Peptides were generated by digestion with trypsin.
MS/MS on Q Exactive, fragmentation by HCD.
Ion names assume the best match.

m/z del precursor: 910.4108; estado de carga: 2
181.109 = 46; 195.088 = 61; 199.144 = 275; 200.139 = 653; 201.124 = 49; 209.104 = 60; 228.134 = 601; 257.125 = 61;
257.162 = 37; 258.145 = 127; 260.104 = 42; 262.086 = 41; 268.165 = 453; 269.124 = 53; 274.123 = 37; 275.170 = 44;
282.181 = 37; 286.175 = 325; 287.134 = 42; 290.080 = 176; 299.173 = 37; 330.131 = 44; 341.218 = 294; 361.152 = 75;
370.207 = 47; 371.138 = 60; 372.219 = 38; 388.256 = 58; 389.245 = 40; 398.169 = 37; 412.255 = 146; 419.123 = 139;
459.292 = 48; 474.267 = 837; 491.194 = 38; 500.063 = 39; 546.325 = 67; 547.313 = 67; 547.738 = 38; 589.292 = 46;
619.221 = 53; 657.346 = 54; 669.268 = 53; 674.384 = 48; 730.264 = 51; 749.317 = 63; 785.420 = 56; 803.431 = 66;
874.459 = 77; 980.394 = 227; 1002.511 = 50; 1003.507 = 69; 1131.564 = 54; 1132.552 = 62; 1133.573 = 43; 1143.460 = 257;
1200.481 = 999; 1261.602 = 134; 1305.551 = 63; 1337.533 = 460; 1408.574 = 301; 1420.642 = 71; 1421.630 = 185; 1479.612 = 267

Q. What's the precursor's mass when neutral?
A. Evaluating 2 × (m/z − 1.00728) gives 1818.807 Da.

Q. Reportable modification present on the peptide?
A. Yes, carbamidomethylation on C10 and carbamidomethylation on C11.

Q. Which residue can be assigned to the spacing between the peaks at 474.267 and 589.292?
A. The gap is 115.025, which matches aspartate (D), residue mass 115.027.

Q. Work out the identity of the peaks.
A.
int AH-CO 181.109
int HG 195.088
a2 200.139
int AH 209.104
b2 228.134
y2-NH3 287.134
b3 341.218
b4 412.255
y4 474.267
y5 589.292
y11 2+ 669.268
y6 749.317
y8 980.394
y9 1143.460
y10 1200.481
y11 1337.533
y12 1408.574
y13 1479.612

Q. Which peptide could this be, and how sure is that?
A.
#1 NILAAHGYAC[Carbamidomethyl]C[Carbamidomethyl]DGLER - secure, 99%
Likely interfering peptide: VVSIC[Carbamidomethyl]EEEAQQSALQK, charge 2, m/z 909.95; its peaks: b2 199.144, y2 275.170, b3 286.175, y3 388.256, y4 459.292, y5 546.325, y6 674.384, y10 1131.564, y12 1420.642